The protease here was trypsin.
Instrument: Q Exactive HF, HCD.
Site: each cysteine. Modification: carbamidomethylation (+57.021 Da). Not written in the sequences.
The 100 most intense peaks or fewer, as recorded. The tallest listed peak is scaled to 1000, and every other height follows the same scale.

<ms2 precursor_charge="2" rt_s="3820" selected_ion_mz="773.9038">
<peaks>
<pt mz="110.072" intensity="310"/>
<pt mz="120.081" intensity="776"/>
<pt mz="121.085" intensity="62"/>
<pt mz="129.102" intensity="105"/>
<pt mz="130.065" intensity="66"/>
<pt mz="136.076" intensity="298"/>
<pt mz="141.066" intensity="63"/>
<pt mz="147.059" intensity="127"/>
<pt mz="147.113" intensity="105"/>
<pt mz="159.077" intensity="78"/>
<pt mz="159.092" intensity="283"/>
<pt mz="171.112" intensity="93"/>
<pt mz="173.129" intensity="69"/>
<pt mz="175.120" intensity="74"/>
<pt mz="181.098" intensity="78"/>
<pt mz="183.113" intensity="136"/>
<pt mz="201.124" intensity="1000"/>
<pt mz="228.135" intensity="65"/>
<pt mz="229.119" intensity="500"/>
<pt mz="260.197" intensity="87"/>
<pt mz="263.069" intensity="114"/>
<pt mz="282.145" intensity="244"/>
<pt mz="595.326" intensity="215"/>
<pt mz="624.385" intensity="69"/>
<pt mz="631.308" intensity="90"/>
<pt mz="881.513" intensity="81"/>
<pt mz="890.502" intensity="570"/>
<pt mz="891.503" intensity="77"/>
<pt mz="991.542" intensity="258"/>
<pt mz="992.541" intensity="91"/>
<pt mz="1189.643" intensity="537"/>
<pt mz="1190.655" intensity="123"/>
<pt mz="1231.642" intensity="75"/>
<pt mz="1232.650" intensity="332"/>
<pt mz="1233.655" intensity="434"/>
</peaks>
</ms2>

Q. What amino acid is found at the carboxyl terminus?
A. That is lysine (K).

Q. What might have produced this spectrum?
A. DLEPTTPQEYILK
ID confidence: 99%

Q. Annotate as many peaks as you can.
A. 129.102 [y1-H2O] | 136.076 [immonium Y] | 147.113 [y1] | 201.124 [a2] | 229.119 [b2] | 260.197 [y2] | 595.326 [y10^2+] | 631.308 [internal-PQEYI] | 890.502 [y7] | 891.503 [y7 M+1] | 991.542 [y8] | 992.541 [y8 M+1] | 1189.643 [y10] | 1190.655 [y10 M+1]